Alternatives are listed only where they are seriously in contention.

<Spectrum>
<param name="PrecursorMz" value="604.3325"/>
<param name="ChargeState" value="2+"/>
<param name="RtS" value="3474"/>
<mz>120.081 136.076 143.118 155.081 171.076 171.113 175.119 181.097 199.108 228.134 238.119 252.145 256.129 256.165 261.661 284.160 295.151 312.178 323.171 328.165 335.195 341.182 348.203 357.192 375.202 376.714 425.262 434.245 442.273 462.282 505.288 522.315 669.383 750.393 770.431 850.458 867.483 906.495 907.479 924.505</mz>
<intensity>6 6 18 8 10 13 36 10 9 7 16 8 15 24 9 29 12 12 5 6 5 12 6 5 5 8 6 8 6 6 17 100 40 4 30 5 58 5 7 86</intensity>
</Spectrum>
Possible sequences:
1) [Acetyl]-AGLGPTFPLHR (prob. 0.99)
Mass error: -0.4 ppm; Explained intensity: 92%; Observed mass: 1206.650 Da
Identified fragments:
120.081 → imm(F)
143.118 → internal-GL-CO
155.081 → internal-GP
171.076 → b2
171.113 → internal-GL
175.119 → y1
181.097 → internal-PT-H2O
199.108 → internal-PT
228.134 → internal-GLG
238.119 → internal-GPT-H2O
256.129 → internal-GPT
256.165 → a3
284.160 → b3
295.151 → y2-NH3
312.178 → y2
323.171 → b4-H2O
335.195 → y5++
341.182 → b4
348.203 → internal-PLH
376.714 → y6-H2O++
425.262 → y3
434.245 → y7++
505.288 → y4-NH3
522.315 → y4
669.383 → y5
770.431 → y6
850.458 → y7-NH3
867.483 → y7
906.495 → y8-H2O
907.479 → y8-NH3
924.505 → y8

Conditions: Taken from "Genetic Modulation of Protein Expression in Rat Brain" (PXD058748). Organism of origin: Rattus norvegicus. The sample: material: whole brain. Protease: trypsin. The measurements used Orbitrap Fusion as the mass spectrometer and HCD for fragmentation.